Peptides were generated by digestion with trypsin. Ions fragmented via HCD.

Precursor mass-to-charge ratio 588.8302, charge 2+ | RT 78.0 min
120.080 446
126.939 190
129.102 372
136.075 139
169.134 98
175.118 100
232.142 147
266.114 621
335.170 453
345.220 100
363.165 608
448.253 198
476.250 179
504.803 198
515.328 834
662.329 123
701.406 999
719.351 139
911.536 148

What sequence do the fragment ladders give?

A neutral mass of 1175.646 Da follows from the precursor at m/z 588.8302 with charge 2+.

y series, C-terminal residue first, counted from water plus a proton (19.018):
y1 175.118: +156.100 = R
y2 232.142: +57.024 = G
y3 345.220: +113.078 = L/I
y5 515.328: +170.108 = a gap that fits A + V, or G + L/I (order open)
y6 701.406: +186.078 = W
y8 911.536: +210.130 = a gap that fits L/I + P (order open)
From the final y ion to the full peptide (MH+): 265.12 = a gap that fits H + Q (order open)

b series, read from the N-terminus, beginning at a proton (1.007):
b(n) 266.114: +265.107 = a gap that fits H + Q (order open)
b(n) 363.165: +97.051 = P
b(n) 476.250: +113.085 = L/I
b(n) 662.329: +186.079 = W
b(n) 719.351: +57.022 = G

Joining the ladders at b 719.351 and y 345.220: 113.09 = L/I

These singly charged ions give only part of the sequence: <gap 265.107>PLWGLLGR. L stands for leucine or isoleucine, which have the same mass.

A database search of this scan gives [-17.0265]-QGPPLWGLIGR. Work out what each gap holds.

The gap of 265.107 is [-17.0265]-QGP, calculated 265.106.
Total: 1175.645 Da calculated, 1175.646 Da from the precursor.

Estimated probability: 0.99
Assigned peaks: 175.118: y1, 232.142: y2, 345.220: y3, 515.328: y5, 701.406: y6, 911.536: y8, 504.803: y9++, 266.114: b3, 363.165: b4, 476.250: b5, 662.329: b6, 719.351: b7, 335.170: a4, 448.253: a5